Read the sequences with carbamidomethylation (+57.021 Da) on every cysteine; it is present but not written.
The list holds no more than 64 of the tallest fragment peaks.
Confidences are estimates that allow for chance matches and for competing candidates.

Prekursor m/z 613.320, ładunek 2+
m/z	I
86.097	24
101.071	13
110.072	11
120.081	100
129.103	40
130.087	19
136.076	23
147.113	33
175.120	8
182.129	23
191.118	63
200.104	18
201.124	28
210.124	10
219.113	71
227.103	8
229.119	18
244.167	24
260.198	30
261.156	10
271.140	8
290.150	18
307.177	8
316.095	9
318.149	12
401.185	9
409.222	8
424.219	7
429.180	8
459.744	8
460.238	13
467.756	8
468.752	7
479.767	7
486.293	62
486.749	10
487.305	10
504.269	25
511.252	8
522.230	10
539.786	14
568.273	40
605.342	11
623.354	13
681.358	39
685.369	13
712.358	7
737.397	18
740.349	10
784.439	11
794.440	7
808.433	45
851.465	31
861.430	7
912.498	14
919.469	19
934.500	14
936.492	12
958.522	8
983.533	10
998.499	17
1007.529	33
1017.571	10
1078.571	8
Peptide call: FAAQANHPELK, probability 99%
Modified residues: none
Calculated monoisotopic mass: 1224.6251 Da
Explained intensity: 62%
Bonds covered: 9 of 10
From protein: Cytidine deaminase (cdd, D8DY45)
Protein's organism: Segatella baroniae
Neutral mass: 1224.625 Da
Specificity: one end was not made by the enzyme
Annotation: 147.113 (y1); 260.198 (y2); 486.293 (y4); 623.354 (y5); 737.397 (y6); 808.433 (y7); 936.492 (y8); 468.752 (y8^2); 1007.529 (y9); 504.269 (y9^2); 1078.571 (y10); 539.786 (y10^2); 219.113 (b2); 290.150 (b3); 740.349 (b7); 129.103 (y1-H2O); 130.087 (y1-NH3); 605.342 (y5-H2O); 919.469 (y8-NH3); 459.744 (y8-H2O^2); 460.238 (y8-NH3^2); 401.185 (b4-NH3); 191.118 (a2); 712.358 (a7); 200.104 (internal AQ); 227.103 (internal PE); 271.140 (internal AAQ); 86.097 (imm L/I); 101.071 (imm Q); 110.072 (imm H); 120.081 (imm F)

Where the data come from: Species: Segatella baroniae B14. Sample details: strain: B14; material: cells; medium: M2-B. Cleavage enzyme: trypsin. Instrument: Q Exactive HF (fragmentation by HCD).